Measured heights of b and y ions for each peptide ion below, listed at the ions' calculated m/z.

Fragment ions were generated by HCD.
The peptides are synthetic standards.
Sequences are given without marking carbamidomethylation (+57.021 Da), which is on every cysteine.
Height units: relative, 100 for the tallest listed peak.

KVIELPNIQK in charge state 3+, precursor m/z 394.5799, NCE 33
<peaks>
x 147.113 RelativeIntensity 73 annotation y1
x 228.171 RelativeIntensity 10 annotation b2
x 275.171 RelativeIntensity 38 annotation y2
x 300.179 RelativeIntensity 38 annotation y5++
x 341.255 RelativeIntensity 31 annotation b3
x 388.255 RelativeIntensity 31 annotation y3
x 470.297 RelativeIntensity 75 annotation b4
x 502.298 RelativeIntensity 54 annotation y4
x 583.381 RelativeIntensity 35 annotation b5
x 599.351 RelativeIntensity 100 annotation y5
</peaks>

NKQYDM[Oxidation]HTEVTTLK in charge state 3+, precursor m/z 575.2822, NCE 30
<peaks>
x 147.113 RelativeIntensity 63 annotation y1
x 243.145 RelativeIntensity 36 annotation b2
x 260.197 RelativeIntensity 19 annotation y2
x 361.245 RelativeIntensity 13 annotation y3
x 371.204 RelativeIntensity 25 annotation b3
x 462.292 RelativeIntensity 17 annotation y4
x 464.759 RelativeIntensity 13 annotation y8++
x 467.198 RelativeIntensity 7 annotation b7++
x 517.722 RelativeIntensity 8 annotation b8++
x 534.267 RelativeIntensity 9 annotation b4
x 538.276 RelativeIntensity 65 annotation y9++
x 561.361 RelativeIntensity 14 annotation y5
x 582.243 RelativeIntensity 18 annotation b9++
x 595.790 RelativeIntensity 16 annotation y10++
x 631.777 RelativeIntensity 13 annotation b10++
x 649.294 RelativeIntensity 31 annotation b5
x 677.321 RelativeIntensity 56 annotation y11++
x 682.301 RelativeIntensity 11 annotation b11++
x 690.403 RelativeIntensity 32 annotation y6
x 732.825 RelativeIntensity 100 annotation b12++
x 741.351 RelativeIntensity 41 annotation y12++
x 789.367 RelativeIntensity 3 annotation b13++
x 791.451 RelativeIntensity 53 annotation y7
x 796.329 RelativeIntensity 4 annotation b6
x 805.398 RelativeIntensity 8 annotation y13++
x 928.510 RelativeIntensity 14 annotation y8
</peaks>

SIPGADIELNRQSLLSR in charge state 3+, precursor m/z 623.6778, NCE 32
<peaks>
x 175.119 RelativeIntensity 4 annotation y1
x 201.123 RelativeIntensity 8 annotation b2
x 426.235 RelativeIntensity 1 annotation b5
x 487.281 RelativeIntensity 3 annotation y8++
x 543.823 RelativeIntensity 8 annotation y9++
x 575.351 RelativeIntensity 1 annotation y5
x 608.344 RelativeIntensity 14 annotation y10++
x 664.886 RelativeIntensity 31 annotation y11++
x 703.410 RelativeIntensity 1 annotation y6
x 722.399 RelativeIntensity 19 annotation y12++
x 757.918 RelativeIntensity 26 annotation y13++
x 786.429 RelativeIntensity 87 annotation y14++
x 834.955 RelativeIntensity 100 annotation y15++
</peaks>

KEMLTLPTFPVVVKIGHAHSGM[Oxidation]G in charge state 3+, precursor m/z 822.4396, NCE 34
<peaks>
x 223.075 RelativeIntensity 17 annotation y2
x 258.145 RelativeIntensity 50 annotation b2
x 367.128 RelativeIntensity 10 annotation y4
x 389.185 RelativeIntensity 37 annotation b3
x 502.269 RelativeIntensity 33 annotation b4
x 504.187 RelativeIntensity 57 annotation y5
x 505.745 RelativeIntensity 13 annotation y10++
x 531.289 RelativeIntensity 13 annotation b9++
x 575.224 RelativeIntensity 40 annotation y6
x 603.317 RelativeIntensity 47 annotation b5
x 604.814 RelativeIntensity 13 annotation y12++
x 702.874 RelativeIntensity 50 annotation y14++
x 712.283 RelativeIntensity 27 annotation y7
x 716.401 RelativeIntensity 100 annotation b6
x 769.305 RelativeIntensity 70 annotation y8
x 776.409 RelativeIntensity 37 annotation y15++
x 813.454 RelativeIntensity 10 annotation b7
x 875.459 RelativeIntensity 40 annotation y17++
x 882.389 RelativeIntensity 57 annotation y9
x 914.502 RelativeIntensity 30 annotation b8
x 1010.484 RelativeIntensity 60 annotation y10
x 1061.570 RelativeIntensity 67 annotation b9
x 1109.552 RelativeIntensity 33 annotation y11
x 1208.620 RelativeIntensity 20 annotation y12
x 1257.691 RelativeIntensity 17 annotation b11
x 1404.742 RelativeIntensity 20 annotation y14
</peaks>

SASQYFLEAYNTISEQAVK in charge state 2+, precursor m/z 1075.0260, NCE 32
<peaks>
x 147.113 RelativeIntensity 17 annotation y1
x 159.076 RelativeIntensity 45 annotation b2
x 246.108 RelativeIntensity 10 annotation b3
x 246.181 RelativeIntensity 14 annotation y2
x 317.218 RelativeIntensity 17 annotation y3
x 374.167 RelativeIntensity 23 annotation b4
x 445.277 RelativeIntensity 38 annotation y4
x 537.230 RelativeIntensity 36 annotation b5
x 574.320 RelativeIntensity 23 annotation y5
x 661.352 RelativeIntensity 100 annotation y6
x 684.299 RelativeIntensity 12 annotation b6
x 774.436 RelativeIntensity 27 annotation y7
x 797.383 RelativeIntensity 9 annotation b7
x 875.483 RelativeIntensity 30 annotation y8
x 926.425 RelativeIntensity 6 annotation b8
x 989.526 RelativeIntensity 58 annotation y9
x 997.463 RelativeIntensity 5 annotation b9
x 1152.589 RelativeIntensity 78 annotation y10
x 1160.526 RelativeIntensity 4 annotation b10
x 1223.627 RelativeIntensity 84 annotation y11
x 1352.669 RelativeIntensity 89 annotation y12
x 1465.753 RelativeIntensity 56 annotation y13
x 1612.822 RelativeIntensity 46 annotation y14
x 1775.885 RelativeIntensity 11 annotation y15
</peaks>

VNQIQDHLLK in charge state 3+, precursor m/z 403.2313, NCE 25
<peaks>
x 147.113 RelativeIntensity 27 annotation y1
x 187.144 RelativeIntensity 2 annotation y3++
x 214.119 RelativeIntensity 25 annotation b2
x 255.674 RelativeIntensity 2 annotation y4++
x 260.197 RelativeIntensity 16 annotation y2
x 342.177 RelativeIntensity 9 annotation b3
x 373.281 RelativeIntensity 8 annotation y3
x 377.216 RelativeIntensity 15 annotation y6++
x 418.206 RelativeIntensity 6 annotation b7++
x 433.758 RelativeIntensity 26 annotation y7++
x 474.749 RelativeIntensity 30 annotation b8++
x 497.788 RelativeIntensity 23 annotation y8++
x 510.340 RelativeIntensity 10 annotation y4
x 554.809 RelativeIntensity 100 annotation y9++
x 625.367 RelativeIntensity 23 annotation y5
x 753.425 RelativeIntensity 43 annotation y6
x 835.406 RelativeIntensity 3 annotation b7
x 866.509 RelativeIntensity 39 annotation y7
</peaks>

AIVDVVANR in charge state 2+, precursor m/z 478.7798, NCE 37
<peaks>
x 175.119 RelativeIntensity 25 annotation y1
x 185.128 RelativeIntensity 72 annotation b2
x 284.197 RelativeIntensity 4 annotation b3
x 289.162 RelativeIntensity 8 annotation y2
x 360.199 RelativeIntensity 35 annotation y3
x 399.224 RelativeIntensity 7 annotation b4
x 459.267 RelativeIntensity 62 annotation y4
x 558.336 RelativeIntensity 93 annotation y5
x 673.363 RelativeIntensity 100 annotation y6
x 772.431 RelativeIntensity 92 annotation y7
</peaks>